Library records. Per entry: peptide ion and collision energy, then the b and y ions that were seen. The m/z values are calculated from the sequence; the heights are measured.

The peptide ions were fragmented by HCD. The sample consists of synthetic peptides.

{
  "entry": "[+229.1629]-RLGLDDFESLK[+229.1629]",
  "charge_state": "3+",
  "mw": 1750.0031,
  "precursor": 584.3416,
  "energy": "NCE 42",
  "peak_mz": [193.639, 278.692, 335.234, 376.276, 386.271, 392.748, 450.261, 489.360, 499.355, 523.795, 576.392, 588.317, 631.833, 669.461, 705.434, 784.488, 852.503, 899.515, 967.530, 1175.626, 1262.658],
  "height": [6, 3, 3, 69, 7, 47, 100, 19, 2, 8, 45, 14, 4, 2, 18, 7, 10, 14, 5, 2, 3],
  "ion": ["b1²⁺", "b3²⁺", "b4²⁺", "y1", "b1", "b5²⁺", "b6²⁺", "y2", "b2", "b7²⁺", "y3", "b8²⁺", "b9²⁺", "b4", "y4", "b5", "y5", "b6", "y6", "b8", "b9"]
}

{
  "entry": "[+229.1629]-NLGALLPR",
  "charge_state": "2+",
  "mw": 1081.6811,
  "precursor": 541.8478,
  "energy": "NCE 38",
  "peak_mz": [175.119, 272.172, 344.213, 385.256, 457.297, 498.340, 514.319, 569.377, 585.356, 626.398, 698.440, 739.482, 811.524],
  "height": [29, 35, 43, 7, 15, 5, 19, 5, 77, 29, 100, 21, 43],
  "ion": ["y1", "y2", "b1", "y3", "b2", "y4", "b3", "y5", "b4", "y6", "b5", "y7", "b6"]
}

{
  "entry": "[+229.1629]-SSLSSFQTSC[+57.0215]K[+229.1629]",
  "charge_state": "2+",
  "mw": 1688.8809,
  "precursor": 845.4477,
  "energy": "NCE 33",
  "peak_mz": [317.202, 376.276, 404.234, 517.318, 536.306, 604.350, 623.338, 691.382, 724.386, 838.451, 852.445, 966.509, 999.513, 1067.557, 1086.545, 1173.577, 1286.661, 1373.693],
  "height": [68, 85, 100, 85, 54, 65, 63, 54, 78, 43, 46, 45, 39, 29, 37, 44, 15, 12],
  "ion": ["b1", "y1", "b2", "b3", "y2", "b4", "y3", "b5", "y4", "b6", "y5", "b7", "y6", "b8", "y7", "y8", "y9", "y10"]
}

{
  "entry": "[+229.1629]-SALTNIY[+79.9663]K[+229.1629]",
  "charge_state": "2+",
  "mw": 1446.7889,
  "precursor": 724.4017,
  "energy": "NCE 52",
  "peak_mz": [317.202, 376.276, 388.239, 501.323, 602.371, 619.305, 716.414],
  "height": [100, 26, 96, 44, 22, 7, 20],
  "ion": ["b1", "y1", "b2", "b3", "b4", "y2", "b5"]
}

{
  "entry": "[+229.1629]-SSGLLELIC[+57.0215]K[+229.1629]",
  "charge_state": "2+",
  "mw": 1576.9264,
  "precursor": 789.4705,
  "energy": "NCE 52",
  "peak_mz": [317.202, 376.276, 404.234, 461.256, 536.306, 574.340, 649.390, 687.424, 762.474, 816.466, 929.551],
  "height": [34, 13, 35, 100, 20, 89, 6, 42, 2, 35, 2],
  "ion": ["b1", "y1", "b2", "b3", "y2", "b4", "y3", "b5", "y4", "b6", "b7"]
}

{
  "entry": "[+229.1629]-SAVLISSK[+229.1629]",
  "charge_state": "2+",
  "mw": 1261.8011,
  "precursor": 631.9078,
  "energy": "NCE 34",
  "peak_mz": [317.202, 376.276, 388.239, 463.308, 487.308, 550.340, 600.392, 663.424, 713.476, 776.508, 800.508, 875.576, 887.540, 946.613],
  "height": [34, 41, 66, 34, 100, 95, 98, 68, 57, 64, 18, 23, 5, 20],
  "ion": ["b1", "y1", "b2", "y2", "b3", "y3", "b4", "y4", "b5", "y5", "b6", "y6", "b7", "y7"]
}

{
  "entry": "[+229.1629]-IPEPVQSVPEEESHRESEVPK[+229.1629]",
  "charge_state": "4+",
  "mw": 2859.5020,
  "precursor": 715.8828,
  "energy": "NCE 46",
  "peak_mz": [237.168, 343.254, 376.276, 440.307, 473.328, 537.311, 569.350, 572.397, 605.841, 649.357, 666.402, 713.878, 765.471, 778.399, 788.472, 842.921, 891.447, 893.529, 917.514, 980.561],
  "height": [1, 60, 12, 2, 40, 2, 100, 3, 2, 4, 4, 3, 19, 4, 2, 2, 6, 2, 2, 1],
  "ion": ["y2²⁺", "b1", "y1", "b2", "y2", "y7²⁺", "b3", "y3", "y8²⁺", "y9²⁺", "b4", "y10²⁺", "b5", "y11²⁺", "y5", "y12²⁺", "y13²⁺", "b6", "y6", "b7"]
}

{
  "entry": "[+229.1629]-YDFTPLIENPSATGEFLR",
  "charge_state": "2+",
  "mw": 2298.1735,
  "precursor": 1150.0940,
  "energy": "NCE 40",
  "peak_mz": [175.119, 288.203, 393.234, 435.271, 508.260, 564.314, 621.336, 655.329, 722.383, 756.377, 793.420, 853.429, 880.452, 966.513, 977.505, 1079.597, 1091.548, 1208.640, 1220.591, 1322.683, 1333.675, 1446.759, 1543.812, 1644.859, 1791.928, 1906.954],
  "height": [22, 3, 18, 13, 100, 2, 6, 35, 5, 33, 5, 3, 3, 23, 26, 8, 24, 7, 14, 6, 9, 4, 39, 5, 12, 4],
  "ion": ["y1", "y2", "b1", "y3", "b2", "y4", "y5", "b3", "y6", "b4", "y7", "b5", "y8", "b6", "y9", "b7", "y10", "b8", "y11", "b9", "y12", "y13", "y14", "y15", "y16", "y17"]
}

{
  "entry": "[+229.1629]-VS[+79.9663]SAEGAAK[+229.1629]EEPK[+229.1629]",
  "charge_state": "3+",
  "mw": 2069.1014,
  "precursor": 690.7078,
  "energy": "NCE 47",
  "peak_mz": [329.239, 376.276, 473.328, 544.839, 580.358, 602.371, 644.387, 731.414, 787.943],
  "height": [35, 30, 100, 3, 4, 9, 5, 10, 1],
  "ion": ["b1", "y1", "y2", "y5²⁺", "y6²⁺", "y3", "y8²⁺", "y4", "y11²⁺"]
}

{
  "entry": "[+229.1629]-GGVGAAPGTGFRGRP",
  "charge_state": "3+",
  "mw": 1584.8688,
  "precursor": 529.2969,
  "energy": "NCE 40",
  "peak_mz": [116.071, 243.151, 272.172, 287.192, 316.685, 329.193, 344.213, 345.196, 395.720, 424.230, 443.282, 472.757, 500.303, 508.275, 543.794, 571.340, 621.839, 629.349, 642.377, 650.349, 657.859, 689.384, 796.451, 847.453, 944.506, 1101.589, 1143.602],
  "height": [6, 1, 2, 5, 1, 11, 10, 4, 2, 7, 12, 27, 70, 6, 3, 100, 3, 2, 49, 5, 3, 2, 2, 3, 6, 1, 1],
  "ion": ["y1", "y4²⁺", "y2", "b1", "y5²⁺", "y3", "b2", "y6²⁺", "y7²⁺", "y8²⁺", "b3", "y9²⁺", "b4", "y10²⁺", "y11²⁺", "b5", "y13²⁺", "b12²⁺", "b6", "y14²⁺", "b13²⁺", "y6", "b8", "y8", "y9", "b11", "y12"]
}

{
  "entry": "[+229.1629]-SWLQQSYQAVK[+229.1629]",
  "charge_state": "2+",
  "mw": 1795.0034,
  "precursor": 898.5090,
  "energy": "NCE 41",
  "peak_mz": [317.202, 376.276, 475.344, 503.282, 546.381, 616.366, 674.440, 744.424, 872.483, 924.535, 959.515, 1052.594, 1250.637],
  "height": [90, 100, 30, 89, 34, 66, 26, 49, 25, 14, 28, 16, 13],
  "ion": ["b1", "y1", "y2", "b2", "y3", "b3", "y4", "b4", "b5", "y6", "b6", "y7", "b8"]
}

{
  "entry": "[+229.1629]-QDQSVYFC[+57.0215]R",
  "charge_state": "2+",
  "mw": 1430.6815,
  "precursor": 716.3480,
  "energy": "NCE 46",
  "peak_mz": [175.119, 335.150, 358.229, 473.256, 482.218, 601.314, 645.281, 688.346, 744.350, 787.415, 831.382, 950.478, 959.440, 1074.467],
  "height": [100, 20, 31, 85, 11, 53, 14, 87, 6, 27, 7, 7, 23, 4],
  "ion": ["y1", "y2", "b1", "b2", "y3", "b3", "y4", "b4", "y5", "b5", "y6", "b6", "y7", "y8"]
}